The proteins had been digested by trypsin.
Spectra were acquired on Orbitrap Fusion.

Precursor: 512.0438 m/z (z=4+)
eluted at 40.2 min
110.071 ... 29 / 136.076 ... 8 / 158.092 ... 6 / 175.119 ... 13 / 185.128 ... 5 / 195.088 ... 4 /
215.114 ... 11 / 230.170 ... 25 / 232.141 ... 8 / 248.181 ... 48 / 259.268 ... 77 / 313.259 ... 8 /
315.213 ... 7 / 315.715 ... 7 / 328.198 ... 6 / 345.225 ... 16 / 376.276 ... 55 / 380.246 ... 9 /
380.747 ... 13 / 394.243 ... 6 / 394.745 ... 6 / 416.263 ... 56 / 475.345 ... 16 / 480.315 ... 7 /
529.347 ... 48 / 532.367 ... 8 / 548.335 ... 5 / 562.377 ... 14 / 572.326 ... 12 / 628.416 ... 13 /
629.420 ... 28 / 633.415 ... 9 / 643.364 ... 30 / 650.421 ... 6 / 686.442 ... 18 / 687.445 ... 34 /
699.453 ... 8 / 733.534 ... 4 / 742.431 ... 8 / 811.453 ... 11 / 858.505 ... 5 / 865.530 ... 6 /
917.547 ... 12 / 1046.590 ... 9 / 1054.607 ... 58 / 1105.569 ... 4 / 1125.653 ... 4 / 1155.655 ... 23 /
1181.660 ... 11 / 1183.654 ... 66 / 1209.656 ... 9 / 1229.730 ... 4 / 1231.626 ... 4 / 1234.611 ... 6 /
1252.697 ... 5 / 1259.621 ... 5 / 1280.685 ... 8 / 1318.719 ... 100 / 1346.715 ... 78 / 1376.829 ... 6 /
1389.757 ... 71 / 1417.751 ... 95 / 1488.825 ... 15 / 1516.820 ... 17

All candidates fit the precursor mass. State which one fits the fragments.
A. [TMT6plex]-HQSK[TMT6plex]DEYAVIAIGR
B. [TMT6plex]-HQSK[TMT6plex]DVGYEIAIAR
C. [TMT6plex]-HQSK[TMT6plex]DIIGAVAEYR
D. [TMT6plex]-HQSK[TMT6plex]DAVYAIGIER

It's A: [TMT6plex]-HQSK[TMT6plex]DEYAVIAIGR.

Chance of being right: 99%
Peaks accounted for: 110.071 = H immonium, 136.076 = Y immonium, 158.092 = y1-NH3, 175.119 = y1, 185.128 = int(IA), 215.114 = y2-NH3, 230.170 = tag ion, 232.141 = y2, 328.198 = y3-NH3, 345.225 = y3, 416.263 = y4, 529.347 = y5, 628.416 = y6, 699.453 = y7, 1054.607 = b5, 1155.655 = a6, 1183.654 = b6, 1318.719 = a7, 1346.715 = b7, 1389.757 = a8, 1417.751 = b8, 1488.825 = a9, 1516.820 = b9